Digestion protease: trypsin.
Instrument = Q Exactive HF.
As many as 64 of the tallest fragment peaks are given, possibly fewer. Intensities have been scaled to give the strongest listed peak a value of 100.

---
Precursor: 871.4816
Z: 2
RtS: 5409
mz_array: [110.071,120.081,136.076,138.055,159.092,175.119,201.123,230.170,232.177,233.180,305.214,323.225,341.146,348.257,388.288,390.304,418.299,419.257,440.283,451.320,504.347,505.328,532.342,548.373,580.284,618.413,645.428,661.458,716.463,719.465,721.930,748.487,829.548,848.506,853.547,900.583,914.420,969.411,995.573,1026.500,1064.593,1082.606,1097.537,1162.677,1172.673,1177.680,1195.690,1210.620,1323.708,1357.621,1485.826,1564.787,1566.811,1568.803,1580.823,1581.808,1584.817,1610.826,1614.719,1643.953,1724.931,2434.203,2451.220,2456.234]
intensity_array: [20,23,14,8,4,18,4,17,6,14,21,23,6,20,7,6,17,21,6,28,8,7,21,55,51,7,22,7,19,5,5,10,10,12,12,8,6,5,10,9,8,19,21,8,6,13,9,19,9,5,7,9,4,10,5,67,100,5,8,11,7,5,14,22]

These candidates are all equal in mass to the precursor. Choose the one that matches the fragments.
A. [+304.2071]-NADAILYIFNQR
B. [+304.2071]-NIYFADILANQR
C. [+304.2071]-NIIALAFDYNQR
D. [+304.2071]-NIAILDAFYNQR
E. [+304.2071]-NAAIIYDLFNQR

C: [+304.2071]-NIIALAFDYNQR. For the b and y ions, the match counts are 3 for A, 5 for B, 13 for C, 10 for D and 3 for E.

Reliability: 0.99
Annotation: 175.119 = y1 | 580.284 = y4 | 1026.500 = y8 | 1097.537 = y9 | 1210.620 = y10 | 1323.708 = y11 | 419.257 = b1 | 532.342 = b2 | 645.428 = b3 | 716.463 = b4 | 829.548 = b5 | 900.583 = b6 | 1162.677 = b8 | 504.347 = a2 | 120.081 = Imm-F | 136.076 = Imm-Y | 305.214 = cleaved tag
Further peaks fit a co-eluting peptide: [+304.2071]-LSLTEFSLPK[+304.2071] (2+), giving 451.320 = y1 | 505.328 = b2 | 548.373 = y2 | 618.413 = b3 | 661.458 = y3 | 719.465 = b4 | 748.487 = y4 | 848.506 = b5 | 995.573 = b6 | 1082.606 = b7 | 1195.690 = b8